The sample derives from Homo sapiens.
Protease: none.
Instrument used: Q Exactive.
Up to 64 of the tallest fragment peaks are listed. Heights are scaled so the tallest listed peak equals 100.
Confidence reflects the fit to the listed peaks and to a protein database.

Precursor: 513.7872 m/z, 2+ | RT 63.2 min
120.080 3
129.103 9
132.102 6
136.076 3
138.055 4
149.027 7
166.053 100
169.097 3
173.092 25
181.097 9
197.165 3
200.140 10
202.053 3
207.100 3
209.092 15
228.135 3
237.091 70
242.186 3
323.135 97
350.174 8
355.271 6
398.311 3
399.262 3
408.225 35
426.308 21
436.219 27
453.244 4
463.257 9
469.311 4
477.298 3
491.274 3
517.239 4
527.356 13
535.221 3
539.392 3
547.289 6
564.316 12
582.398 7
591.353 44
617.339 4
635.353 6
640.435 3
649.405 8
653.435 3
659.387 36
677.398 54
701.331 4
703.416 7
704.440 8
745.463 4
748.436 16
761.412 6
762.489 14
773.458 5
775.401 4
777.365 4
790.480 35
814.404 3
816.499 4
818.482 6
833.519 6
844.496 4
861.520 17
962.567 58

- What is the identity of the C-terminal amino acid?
  Methionine [M].

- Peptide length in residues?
  9 amino acid residues.

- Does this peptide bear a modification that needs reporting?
  Reportable modification: yes; cyclisation to pyroglutamate on the N-terminus and oxidation on M9.

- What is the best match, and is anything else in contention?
  [Gln->pyro-Glu]-QPNLKLLAM[Oxidation]
Conf.: 99%

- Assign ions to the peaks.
  m/z 166.053: y1
m/z 173.092: y2-CH4SO
m/z 181.097: a2
m/z 200.140: internal NL-CO
m/z 209.092: b2
m/z 228.135: internal NL
m/z 237.091: y2
m/z 242.186: internal LK
m/z 323.135: b3
m/z 350.174: y3
m/z 355.271: internal LKL
m/z 399.262: y4-CH4SO
m/z 408.225: a4
m/z 426.308: internal KLLA
m/z 436.219: b4
m/z 463.257: y4
m/z 469.311: internal NLKL
m/z 527.356: y5-CH4SO
m/z 547.289: b5-NH3
m/z 564.316: b5
m/z 591.353: y5
m/z 640.435: y6-CH4SO
m/z 649.405: a6
m/z 659.387: b6-H2O
m/z 677.398: b6
m/z 704.440: y6
m/z 762.489: a7
m/z 773.458: b7-NH3
m/z 790.480: b7
m/z 818.482: y7
m/z 833.519: a8
m/z 844.496: b8-NH3
m/z 861.520: b8

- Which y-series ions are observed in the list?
  y1, y2, y3, y4, y5, y6 and y7.

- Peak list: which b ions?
  b2, b3, b4, b5, b6, b7 and b8.